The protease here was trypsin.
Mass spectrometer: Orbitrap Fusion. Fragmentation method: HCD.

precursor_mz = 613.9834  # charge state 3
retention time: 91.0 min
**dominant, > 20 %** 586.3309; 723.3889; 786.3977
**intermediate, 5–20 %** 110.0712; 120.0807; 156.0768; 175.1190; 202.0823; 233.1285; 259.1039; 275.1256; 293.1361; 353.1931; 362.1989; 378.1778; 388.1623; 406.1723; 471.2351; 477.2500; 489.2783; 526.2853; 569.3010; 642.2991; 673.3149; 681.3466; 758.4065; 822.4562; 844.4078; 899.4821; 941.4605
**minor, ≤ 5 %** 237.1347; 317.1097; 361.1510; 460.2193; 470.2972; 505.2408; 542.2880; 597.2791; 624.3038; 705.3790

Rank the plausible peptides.
NSDLKDILPYGFAIHH
Assignment confidence: 0.99
Could also be: none

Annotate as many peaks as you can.
- 110.0712: H immonium
- 120.0807: F immonium
- 156.0768: y1
- 202.0823: b2
- 275.1256: y2-H2O
- 293.1361: y2
- 317.1097: b3
- 470.2972: LKDI internal
- 471.2351: y8++
- 673.3149: b6
- 681.3466: y6
- 758.4065: a7
- 786.3977: b7
- 844.4078: y7
- 899.4821: b8
- 941.4605: y8